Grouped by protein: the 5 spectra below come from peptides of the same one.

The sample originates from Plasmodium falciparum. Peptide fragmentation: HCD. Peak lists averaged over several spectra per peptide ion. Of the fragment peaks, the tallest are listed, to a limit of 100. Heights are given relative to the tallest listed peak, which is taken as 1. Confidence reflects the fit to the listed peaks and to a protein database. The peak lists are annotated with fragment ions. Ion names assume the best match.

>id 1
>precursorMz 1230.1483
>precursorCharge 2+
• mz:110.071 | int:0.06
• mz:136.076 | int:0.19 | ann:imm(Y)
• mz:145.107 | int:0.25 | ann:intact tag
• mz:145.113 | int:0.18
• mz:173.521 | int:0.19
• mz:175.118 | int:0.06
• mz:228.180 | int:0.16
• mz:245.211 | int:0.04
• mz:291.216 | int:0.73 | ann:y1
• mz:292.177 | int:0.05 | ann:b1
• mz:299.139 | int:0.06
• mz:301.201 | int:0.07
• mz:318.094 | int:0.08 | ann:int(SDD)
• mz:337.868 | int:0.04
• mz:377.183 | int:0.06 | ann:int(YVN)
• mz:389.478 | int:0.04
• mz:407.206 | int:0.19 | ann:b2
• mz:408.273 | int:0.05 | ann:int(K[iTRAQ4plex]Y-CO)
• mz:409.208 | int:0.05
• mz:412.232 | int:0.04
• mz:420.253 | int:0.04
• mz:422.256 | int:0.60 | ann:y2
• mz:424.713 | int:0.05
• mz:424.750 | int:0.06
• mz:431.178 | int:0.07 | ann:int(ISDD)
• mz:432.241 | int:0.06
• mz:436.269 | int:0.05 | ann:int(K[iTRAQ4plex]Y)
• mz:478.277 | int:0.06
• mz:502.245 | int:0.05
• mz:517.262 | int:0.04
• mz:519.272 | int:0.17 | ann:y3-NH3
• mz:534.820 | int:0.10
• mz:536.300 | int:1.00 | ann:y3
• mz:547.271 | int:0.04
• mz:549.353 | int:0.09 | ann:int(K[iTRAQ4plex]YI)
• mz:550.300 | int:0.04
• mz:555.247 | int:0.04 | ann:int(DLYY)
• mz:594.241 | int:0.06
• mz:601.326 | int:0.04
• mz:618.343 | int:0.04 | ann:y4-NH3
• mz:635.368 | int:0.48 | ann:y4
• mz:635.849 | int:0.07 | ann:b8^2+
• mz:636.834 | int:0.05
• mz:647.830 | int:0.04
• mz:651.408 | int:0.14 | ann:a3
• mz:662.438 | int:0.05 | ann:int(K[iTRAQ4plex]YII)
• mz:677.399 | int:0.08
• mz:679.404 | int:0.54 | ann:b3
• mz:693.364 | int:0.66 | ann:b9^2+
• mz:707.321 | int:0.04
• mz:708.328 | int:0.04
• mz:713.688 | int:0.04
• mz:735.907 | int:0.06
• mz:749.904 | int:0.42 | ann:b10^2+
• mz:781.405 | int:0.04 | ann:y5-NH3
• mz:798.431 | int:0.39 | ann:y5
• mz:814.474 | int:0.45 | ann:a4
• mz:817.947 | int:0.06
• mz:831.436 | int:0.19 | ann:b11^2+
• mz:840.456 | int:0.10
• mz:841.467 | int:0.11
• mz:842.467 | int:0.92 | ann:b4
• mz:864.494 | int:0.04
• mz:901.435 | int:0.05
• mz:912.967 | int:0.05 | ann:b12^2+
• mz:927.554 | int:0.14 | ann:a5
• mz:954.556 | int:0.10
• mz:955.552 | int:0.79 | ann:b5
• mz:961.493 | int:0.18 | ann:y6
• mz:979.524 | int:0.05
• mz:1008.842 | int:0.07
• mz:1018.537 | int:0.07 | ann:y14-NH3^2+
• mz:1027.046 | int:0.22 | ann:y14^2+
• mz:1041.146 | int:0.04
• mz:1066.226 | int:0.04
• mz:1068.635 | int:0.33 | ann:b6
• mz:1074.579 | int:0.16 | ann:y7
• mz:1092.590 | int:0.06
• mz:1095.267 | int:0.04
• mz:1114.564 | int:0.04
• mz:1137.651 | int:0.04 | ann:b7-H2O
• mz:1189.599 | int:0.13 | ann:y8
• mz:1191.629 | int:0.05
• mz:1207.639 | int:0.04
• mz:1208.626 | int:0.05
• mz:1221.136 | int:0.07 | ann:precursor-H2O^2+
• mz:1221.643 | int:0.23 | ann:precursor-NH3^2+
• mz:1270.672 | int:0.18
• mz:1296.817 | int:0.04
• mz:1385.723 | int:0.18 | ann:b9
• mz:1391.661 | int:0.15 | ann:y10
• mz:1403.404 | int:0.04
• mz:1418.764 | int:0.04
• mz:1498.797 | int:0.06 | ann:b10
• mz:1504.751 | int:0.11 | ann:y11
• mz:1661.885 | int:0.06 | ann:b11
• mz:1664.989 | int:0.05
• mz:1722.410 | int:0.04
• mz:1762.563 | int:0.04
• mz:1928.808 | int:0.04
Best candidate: [iTRAQ4plex]-FDK[iTRAQ4plex]YIISDDLYYVNMK[iTRAQ4plex] (secure, 99%)

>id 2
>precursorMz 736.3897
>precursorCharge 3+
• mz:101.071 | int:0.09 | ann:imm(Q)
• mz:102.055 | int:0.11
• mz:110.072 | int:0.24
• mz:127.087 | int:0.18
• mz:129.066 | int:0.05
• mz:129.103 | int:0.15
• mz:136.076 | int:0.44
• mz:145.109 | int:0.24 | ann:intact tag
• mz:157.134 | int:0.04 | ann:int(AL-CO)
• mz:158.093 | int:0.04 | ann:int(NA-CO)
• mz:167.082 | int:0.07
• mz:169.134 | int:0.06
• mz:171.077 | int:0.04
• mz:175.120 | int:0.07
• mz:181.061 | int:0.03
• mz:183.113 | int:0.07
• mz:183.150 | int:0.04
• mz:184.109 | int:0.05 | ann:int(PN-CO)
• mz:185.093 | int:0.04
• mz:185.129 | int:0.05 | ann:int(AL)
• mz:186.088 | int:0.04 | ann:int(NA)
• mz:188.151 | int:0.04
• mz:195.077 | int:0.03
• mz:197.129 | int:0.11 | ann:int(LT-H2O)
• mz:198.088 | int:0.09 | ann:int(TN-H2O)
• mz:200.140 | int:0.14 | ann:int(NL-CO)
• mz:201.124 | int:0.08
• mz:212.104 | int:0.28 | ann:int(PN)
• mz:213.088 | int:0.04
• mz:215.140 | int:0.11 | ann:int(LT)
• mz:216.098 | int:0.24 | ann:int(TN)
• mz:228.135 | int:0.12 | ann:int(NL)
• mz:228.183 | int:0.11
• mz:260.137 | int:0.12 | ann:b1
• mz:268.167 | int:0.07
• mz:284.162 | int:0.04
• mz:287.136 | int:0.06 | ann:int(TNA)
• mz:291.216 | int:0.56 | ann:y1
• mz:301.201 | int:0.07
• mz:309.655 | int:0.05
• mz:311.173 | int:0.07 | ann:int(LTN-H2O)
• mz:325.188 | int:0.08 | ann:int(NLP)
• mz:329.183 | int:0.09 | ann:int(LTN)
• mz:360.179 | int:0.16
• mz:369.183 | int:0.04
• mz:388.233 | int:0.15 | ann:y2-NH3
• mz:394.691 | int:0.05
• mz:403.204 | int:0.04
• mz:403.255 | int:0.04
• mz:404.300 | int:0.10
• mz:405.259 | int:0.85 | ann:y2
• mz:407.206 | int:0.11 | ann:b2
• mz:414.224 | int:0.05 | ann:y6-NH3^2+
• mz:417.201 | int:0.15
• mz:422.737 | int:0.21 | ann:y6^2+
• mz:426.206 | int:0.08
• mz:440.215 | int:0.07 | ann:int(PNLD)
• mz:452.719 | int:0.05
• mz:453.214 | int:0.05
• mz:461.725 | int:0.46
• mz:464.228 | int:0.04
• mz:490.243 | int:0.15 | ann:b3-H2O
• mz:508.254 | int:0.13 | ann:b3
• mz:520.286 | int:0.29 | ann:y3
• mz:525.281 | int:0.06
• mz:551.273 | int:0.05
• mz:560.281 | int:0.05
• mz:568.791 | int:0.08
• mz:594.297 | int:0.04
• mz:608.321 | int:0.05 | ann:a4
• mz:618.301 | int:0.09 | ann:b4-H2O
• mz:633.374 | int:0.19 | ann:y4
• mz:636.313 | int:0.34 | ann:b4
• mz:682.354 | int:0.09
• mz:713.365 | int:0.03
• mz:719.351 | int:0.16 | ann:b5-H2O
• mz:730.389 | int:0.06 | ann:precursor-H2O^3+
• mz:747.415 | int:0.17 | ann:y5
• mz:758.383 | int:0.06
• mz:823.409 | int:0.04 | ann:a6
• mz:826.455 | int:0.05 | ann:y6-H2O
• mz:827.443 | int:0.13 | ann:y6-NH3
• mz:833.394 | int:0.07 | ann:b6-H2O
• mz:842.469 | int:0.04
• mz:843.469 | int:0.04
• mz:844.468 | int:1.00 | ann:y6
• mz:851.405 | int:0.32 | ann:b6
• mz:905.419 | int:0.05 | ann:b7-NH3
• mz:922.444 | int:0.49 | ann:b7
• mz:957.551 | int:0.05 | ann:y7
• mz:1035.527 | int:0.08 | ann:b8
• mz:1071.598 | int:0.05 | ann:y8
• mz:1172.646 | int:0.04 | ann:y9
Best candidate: [iTRAQ4plex]-DFTQTNALTNLPNLDNK[iTRAQ4plex] (secure, 99%)

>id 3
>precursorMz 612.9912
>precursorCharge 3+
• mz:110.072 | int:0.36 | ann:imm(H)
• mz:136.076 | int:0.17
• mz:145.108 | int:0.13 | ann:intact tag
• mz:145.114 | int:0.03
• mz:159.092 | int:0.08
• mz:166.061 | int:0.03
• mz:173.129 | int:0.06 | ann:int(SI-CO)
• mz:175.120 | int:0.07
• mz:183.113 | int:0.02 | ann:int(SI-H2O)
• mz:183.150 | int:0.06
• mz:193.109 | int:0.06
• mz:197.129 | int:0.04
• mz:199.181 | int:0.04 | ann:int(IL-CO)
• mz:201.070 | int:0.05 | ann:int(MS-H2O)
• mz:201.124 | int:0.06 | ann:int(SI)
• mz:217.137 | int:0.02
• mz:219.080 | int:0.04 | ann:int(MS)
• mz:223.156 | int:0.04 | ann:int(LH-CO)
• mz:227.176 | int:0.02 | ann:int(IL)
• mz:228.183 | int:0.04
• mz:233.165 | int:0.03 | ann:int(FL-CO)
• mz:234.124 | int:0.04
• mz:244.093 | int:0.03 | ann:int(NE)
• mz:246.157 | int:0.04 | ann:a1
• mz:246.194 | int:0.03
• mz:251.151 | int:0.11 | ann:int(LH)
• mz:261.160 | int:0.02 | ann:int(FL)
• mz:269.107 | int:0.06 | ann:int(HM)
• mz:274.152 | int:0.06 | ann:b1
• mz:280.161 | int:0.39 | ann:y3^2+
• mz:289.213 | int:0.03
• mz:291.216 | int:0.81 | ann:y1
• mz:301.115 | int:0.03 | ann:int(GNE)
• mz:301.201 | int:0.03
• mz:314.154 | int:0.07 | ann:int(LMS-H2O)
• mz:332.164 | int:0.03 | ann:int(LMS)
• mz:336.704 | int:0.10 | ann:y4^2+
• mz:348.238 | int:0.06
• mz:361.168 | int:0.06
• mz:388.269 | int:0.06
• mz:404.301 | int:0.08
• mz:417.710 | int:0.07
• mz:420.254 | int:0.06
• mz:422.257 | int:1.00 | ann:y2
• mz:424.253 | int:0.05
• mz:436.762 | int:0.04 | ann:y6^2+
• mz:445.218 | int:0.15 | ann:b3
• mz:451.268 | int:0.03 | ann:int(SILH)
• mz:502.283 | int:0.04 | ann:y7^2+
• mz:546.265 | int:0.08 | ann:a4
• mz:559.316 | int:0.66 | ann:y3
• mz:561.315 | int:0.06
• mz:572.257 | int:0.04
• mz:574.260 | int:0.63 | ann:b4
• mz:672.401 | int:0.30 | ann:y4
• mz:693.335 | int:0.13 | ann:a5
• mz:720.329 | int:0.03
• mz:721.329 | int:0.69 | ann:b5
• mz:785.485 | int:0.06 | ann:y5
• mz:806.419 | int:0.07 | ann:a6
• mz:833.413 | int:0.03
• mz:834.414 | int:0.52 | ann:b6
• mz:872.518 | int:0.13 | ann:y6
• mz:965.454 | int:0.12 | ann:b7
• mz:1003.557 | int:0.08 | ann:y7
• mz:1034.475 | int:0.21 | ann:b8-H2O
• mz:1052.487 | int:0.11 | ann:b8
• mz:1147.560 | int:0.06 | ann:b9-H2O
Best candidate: [iTRAQ4plex]-EGNEFLMSILHMK[iTRAQ4plex] (secure, 99%)

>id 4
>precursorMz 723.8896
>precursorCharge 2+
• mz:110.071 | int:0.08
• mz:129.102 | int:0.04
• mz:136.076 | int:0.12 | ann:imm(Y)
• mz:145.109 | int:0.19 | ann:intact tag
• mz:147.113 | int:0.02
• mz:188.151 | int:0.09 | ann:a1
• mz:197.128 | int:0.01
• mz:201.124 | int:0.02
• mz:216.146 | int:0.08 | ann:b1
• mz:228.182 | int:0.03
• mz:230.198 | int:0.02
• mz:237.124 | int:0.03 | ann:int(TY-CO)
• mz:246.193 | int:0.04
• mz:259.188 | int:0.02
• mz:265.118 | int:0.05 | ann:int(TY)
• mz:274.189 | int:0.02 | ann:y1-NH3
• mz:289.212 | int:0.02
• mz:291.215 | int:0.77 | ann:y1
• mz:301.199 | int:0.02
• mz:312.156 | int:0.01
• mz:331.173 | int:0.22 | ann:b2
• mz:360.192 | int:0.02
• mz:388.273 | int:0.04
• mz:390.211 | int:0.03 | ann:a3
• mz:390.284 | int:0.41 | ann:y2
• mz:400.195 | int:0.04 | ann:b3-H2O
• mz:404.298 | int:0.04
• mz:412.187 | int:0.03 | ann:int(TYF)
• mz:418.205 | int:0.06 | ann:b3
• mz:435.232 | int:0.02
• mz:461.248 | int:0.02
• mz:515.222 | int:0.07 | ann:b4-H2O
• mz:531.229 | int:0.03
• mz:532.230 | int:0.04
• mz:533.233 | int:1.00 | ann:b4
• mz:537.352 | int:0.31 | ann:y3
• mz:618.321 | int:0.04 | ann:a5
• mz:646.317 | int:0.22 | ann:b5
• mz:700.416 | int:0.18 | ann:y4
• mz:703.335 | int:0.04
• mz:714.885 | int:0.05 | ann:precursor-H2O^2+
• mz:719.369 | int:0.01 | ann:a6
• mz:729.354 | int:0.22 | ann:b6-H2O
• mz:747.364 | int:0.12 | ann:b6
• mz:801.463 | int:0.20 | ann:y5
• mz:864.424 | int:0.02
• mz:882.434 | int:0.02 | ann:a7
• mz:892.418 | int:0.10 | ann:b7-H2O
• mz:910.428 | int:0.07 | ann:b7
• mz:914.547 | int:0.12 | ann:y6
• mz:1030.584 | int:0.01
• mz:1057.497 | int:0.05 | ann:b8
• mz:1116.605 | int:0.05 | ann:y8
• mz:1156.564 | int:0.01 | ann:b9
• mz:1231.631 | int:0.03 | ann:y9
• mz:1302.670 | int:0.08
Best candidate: [iTRAQ4plex]-ADSDITYFVK[iTRAQ4plex] (secure, 99%)

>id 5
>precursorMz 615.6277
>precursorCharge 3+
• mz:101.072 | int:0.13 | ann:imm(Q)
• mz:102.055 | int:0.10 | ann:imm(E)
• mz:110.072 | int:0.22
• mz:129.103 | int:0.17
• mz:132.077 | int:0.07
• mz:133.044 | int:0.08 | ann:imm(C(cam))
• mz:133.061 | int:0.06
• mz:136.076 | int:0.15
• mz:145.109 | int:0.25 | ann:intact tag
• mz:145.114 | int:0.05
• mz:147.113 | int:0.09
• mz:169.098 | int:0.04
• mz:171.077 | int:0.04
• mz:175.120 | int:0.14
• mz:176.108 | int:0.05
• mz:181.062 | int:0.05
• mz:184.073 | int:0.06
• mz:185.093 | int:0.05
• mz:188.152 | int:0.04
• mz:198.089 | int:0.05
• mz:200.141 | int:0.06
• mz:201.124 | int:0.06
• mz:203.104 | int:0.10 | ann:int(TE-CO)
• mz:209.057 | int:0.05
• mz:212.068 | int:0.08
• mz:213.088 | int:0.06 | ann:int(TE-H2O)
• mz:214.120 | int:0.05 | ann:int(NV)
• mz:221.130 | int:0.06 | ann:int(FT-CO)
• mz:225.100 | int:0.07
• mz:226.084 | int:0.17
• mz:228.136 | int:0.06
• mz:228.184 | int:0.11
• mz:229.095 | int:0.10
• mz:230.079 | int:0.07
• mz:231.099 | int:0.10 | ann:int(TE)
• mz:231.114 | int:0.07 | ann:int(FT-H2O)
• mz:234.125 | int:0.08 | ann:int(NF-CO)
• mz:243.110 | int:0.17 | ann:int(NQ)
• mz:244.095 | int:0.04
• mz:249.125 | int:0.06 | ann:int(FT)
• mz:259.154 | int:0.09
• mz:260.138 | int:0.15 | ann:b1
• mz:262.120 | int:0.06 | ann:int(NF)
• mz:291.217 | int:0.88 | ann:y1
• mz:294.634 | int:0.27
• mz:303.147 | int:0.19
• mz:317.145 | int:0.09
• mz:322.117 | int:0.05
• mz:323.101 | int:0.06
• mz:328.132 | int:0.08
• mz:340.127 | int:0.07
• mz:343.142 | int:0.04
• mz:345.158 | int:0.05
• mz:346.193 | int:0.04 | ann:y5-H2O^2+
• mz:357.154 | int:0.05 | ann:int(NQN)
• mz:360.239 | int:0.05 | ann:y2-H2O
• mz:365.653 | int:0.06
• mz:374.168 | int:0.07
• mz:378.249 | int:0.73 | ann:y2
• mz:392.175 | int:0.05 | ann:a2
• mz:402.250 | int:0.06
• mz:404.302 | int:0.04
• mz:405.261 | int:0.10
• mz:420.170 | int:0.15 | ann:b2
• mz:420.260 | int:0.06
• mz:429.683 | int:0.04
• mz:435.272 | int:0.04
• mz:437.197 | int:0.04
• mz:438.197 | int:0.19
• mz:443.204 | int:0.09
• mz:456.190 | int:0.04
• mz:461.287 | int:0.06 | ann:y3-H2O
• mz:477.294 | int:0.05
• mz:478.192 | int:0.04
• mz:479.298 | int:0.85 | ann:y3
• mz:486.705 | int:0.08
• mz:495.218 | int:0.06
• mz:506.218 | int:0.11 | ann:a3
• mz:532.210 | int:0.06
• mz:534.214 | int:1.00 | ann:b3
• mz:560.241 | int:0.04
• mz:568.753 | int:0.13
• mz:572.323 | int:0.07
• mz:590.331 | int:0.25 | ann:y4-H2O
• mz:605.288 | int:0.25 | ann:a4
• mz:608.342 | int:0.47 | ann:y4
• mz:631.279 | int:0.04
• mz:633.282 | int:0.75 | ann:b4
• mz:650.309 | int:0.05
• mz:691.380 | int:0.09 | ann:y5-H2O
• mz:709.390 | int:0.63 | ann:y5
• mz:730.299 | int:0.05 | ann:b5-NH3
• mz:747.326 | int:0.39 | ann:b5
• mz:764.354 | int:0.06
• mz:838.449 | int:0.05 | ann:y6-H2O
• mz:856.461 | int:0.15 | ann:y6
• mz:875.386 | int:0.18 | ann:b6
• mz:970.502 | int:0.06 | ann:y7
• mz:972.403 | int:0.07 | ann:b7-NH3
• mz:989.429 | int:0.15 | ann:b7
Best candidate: [iTRAQ4plex]-DC[Carbamidomethyl]NVNQNFTETSK[iTRAQ4plex] (secure, 99%)

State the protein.
High molecular weight rhoptry protein 2 (RhopH2, C0H571).

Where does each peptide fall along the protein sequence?
EGNEFLMSILHMK (90-102), FDKYIISDDLYYVNMK (293-308), ADSDITYFVK (378-387), DFTQTNALTNLPNLDNK (477-493), DCNVNQNFTETSK (530-542).

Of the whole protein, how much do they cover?
69 of 1378 residues; coverage 5%.